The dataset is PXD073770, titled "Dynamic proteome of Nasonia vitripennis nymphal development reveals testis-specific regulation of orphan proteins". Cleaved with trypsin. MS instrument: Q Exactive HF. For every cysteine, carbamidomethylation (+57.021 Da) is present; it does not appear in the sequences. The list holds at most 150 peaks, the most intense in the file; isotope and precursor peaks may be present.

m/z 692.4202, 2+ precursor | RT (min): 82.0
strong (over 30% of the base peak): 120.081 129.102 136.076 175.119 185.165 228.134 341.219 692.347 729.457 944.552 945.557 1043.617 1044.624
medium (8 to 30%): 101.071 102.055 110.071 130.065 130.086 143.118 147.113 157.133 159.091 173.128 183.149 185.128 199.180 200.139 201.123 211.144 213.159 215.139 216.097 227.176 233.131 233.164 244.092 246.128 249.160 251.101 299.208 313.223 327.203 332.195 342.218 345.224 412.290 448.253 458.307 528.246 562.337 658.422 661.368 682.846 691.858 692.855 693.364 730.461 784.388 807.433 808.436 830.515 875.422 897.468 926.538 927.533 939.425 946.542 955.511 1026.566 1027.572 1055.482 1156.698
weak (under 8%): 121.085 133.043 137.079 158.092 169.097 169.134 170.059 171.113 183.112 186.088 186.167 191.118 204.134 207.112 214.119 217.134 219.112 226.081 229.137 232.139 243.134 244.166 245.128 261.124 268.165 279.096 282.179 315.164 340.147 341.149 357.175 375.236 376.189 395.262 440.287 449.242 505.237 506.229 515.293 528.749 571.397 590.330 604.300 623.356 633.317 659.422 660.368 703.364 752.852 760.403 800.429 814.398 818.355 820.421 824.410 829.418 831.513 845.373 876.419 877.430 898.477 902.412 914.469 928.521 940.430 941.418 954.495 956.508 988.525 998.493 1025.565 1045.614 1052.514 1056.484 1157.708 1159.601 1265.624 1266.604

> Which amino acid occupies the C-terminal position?
Arginine, R.

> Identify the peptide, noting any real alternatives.
GGIIVNTASILGLR, probability 0.99

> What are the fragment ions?
175.119 y1
345.224 y3
458.307 y4
571.397 y5
658.422 y6
729.457 y7
830.515 y8
944.552 y9
1043.617 y10
1156.698 y11
228.134 b3
341.219 b4
440.287 b5
926.538 b10
158.092 y1-NH3
927.533 y9-NH3
200.139 a3
313.223 a4
412.290 a5
315.164 VNT internal
327.203 IVN internal
229.137 b3 iso1
659.422 y6 iso1
730.461 y7 iso1
831.513 y8 iso1
945.557 y9 iso1
1044.624 y10 iso1
1157.708 y11 iso1